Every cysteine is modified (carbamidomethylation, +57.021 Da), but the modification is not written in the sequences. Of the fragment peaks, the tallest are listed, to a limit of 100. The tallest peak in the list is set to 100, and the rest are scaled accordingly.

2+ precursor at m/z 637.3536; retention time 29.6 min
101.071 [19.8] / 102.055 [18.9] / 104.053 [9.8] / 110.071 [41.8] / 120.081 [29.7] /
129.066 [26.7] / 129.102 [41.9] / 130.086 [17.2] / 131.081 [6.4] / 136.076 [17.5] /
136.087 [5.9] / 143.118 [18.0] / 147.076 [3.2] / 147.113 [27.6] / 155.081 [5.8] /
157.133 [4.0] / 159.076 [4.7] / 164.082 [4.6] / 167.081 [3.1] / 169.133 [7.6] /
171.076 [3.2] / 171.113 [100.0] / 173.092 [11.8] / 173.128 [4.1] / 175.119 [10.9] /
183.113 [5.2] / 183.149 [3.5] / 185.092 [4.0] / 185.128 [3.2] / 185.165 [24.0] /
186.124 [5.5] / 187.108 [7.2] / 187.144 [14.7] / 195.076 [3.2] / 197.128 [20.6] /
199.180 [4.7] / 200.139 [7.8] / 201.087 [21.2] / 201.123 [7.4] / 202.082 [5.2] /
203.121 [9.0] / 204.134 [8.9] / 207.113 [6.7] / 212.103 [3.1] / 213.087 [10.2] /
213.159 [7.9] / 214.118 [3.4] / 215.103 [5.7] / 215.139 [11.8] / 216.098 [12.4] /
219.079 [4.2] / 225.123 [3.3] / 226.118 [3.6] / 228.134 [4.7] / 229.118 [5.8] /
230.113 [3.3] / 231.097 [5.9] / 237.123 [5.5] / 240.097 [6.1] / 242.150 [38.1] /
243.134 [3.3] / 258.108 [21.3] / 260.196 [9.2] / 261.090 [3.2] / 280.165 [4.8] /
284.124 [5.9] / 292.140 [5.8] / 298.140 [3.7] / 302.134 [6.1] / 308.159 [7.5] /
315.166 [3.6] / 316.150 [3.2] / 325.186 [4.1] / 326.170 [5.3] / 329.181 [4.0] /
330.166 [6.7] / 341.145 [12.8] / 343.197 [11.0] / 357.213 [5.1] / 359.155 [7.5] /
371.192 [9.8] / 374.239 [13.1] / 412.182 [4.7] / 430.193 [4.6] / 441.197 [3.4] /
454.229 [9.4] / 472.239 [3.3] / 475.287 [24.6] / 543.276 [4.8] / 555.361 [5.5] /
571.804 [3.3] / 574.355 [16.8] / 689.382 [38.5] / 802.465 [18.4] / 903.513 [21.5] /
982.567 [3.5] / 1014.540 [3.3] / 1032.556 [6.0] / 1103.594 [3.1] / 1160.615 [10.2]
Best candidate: IGAETIDVTNIK, very high, 99%
Theoretical neutral mass: 1272.6925 Da
Precursor mass error: +0.1 ppm
Share of listed intensity explained: 50%
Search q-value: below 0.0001
Precursor neutral mass: 1272.693 Da
Residues the ladder does not order: none
Fragment ions: 102.055: imm(E) | 129.102: y(1)-H2O | 130.086: y(1)-NH3 | 143.118: a(2) | 147.113: y(1) | 171.113: b(2) | 240.097: int(GAE-H2O) | 242.150: b(3) | 258.108: int(GAE) | 260.196: y(2) | 284.124: int(AET-H2O) | 298.140: int(DVT-H2O) | 302.134: int(AET) | 315.166: int(VTN) | 316.150: int(DVT) | 329.181: int(TNI) | 330.166: int(TID) | 343.197: a(4) | 357.213: y(3)-NH3 | 359.155: int(GAET) | 371.192: b(4) | 374.239: y(3) | 430.193: int(DVTN) | 454.229: b(5)-H2O | 472.239: b(5) | 475.287: y(4) | 571.804: y(11)-H2O^2 | 574.355: y(5) | 689.382: y(6) | 802.465: y(7) | 903.513: y(8) | 1014.540: y(9)-H2O | 1032.556: y(9) | 1103.594: y(10) | 1160.615: y(11)

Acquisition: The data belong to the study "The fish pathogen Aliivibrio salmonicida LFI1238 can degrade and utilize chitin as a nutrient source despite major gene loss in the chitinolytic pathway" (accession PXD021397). The biological source of the sample is Aliivibrio salmonicida LFI1238. The study tests whether the fish pathogen Aliivibrio salmonicida LFI1238 can degrade and use chitin despite gene decay in its chitinolytic pathway. Proteomics was done on cultures grown on beta-chitin as the sole carbon source, split into supernatant, cell pellet and substrate-bound fractions, to detect the chitinase and lytic polysaccharide monooxygenases. Recorded for this sample: strain: LFI1238; medium: minimal medium with 1% beta-chitin as sole carbon source; time: mid-exponential phase. enzyme=trypsin. Mass spectrometer: Q Exactive. Fragmentation method: HCD.